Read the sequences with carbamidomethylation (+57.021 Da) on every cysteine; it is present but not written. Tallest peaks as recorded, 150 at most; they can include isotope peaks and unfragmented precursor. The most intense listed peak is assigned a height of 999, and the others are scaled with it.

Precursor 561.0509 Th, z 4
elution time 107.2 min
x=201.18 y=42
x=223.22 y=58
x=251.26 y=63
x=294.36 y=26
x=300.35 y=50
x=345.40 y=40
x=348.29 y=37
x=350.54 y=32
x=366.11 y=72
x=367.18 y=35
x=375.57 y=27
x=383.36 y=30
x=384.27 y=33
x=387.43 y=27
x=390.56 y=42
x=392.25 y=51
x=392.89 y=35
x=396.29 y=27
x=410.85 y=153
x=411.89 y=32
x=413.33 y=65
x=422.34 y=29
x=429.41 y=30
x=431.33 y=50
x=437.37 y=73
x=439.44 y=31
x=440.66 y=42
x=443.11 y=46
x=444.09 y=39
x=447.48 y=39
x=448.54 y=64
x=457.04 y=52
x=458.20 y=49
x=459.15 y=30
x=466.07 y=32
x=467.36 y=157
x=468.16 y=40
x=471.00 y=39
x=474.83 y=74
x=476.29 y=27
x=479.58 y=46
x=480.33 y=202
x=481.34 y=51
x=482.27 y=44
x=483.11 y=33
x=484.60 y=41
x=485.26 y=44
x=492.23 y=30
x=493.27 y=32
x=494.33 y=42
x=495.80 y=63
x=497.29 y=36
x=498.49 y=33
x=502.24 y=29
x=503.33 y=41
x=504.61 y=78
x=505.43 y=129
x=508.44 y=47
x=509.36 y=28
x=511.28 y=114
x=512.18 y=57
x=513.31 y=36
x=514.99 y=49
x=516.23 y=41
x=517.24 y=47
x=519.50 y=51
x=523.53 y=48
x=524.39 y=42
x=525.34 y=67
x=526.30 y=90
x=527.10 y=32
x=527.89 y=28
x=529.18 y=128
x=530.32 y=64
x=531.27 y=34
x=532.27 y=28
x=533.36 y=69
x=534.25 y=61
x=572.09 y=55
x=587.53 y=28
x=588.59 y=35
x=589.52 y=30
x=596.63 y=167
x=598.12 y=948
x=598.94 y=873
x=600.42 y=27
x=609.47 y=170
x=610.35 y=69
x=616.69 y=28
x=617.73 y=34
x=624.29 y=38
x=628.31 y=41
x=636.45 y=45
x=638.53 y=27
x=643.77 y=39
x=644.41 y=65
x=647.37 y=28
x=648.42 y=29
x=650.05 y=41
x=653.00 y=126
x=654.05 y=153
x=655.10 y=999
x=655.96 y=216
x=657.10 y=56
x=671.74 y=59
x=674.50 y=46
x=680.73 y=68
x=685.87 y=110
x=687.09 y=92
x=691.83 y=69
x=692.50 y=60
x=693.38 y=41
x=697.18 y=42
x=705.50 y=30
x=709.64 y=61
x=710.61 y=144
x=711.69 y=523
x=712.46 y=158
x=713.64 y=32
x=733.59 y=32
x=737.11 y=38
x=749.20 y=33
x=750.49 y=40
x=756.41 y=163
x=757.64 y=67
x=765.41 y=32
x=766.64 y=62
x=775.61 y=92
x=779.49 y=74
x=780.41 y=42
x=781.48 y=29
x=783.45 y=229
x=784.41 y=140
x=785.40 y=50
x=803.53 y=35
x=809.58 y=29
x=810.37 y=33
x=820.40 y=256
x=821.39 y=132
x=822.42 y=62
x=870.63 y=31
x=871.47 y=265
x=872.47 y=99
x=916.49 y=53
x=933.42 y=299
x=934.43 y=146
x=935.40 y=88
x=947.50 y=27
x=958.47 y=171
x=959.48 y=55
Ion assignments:
- b7++, 410.85
- y8++, 505.43
- b5-H2O, 511.28
- b5, 529.18
- y10++, 598.12
- y11++, 655.10
- y12++, 711.69
- y13++, 775.61
- y6, 783.45
- y6 isotope, 784.41
- b7, 820.40
- b7 isotope, 821.39
- b8, 933.42
- b8 isotope, 934.43
Proposed peptide: LAQSEYQLLADIIPEHHQK(+8)
Match probability: 99%
PTMs: a heavy SILAC label on K19
Chemical formula: C94[13C]6H157N25[15N]2O31
Calculated mass: 2240.1681 Da
Precursor error: +2.9 ppm
Explained intensity: 33%
Backbone bonds with an ion: 7 of 18
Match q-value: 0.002
Protein: Exocyst complex component 7 (EXOC7, Q9UPT5)
Position in protein: 374-392
Species: Homo sapiens

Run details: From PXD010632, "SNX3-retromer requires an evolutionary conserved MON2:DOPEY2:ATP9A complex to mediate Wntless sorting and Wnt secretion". The sample was taken from Homo sapiens. The study identifies interaction partners of the retromer-associated sorting nexin SNX3 in human cells to understand how SNX3-retromer sorts the Wnt chaperone Wntless. GFP, GFP-SNX3 and GFP-SNX12 expressing RPE-1 cells were SILAC-labelled, immunoisolated with GFP traps, pooled and analysed together in one multiplexed LC-MS/MS dataset. Digestion enzyme: trypsin. For these measurements the instrument was LTQ Orbitrap Velos and fragmentation was done by CID. Fragment masses are of low resolution, good to about 0.5 m/z.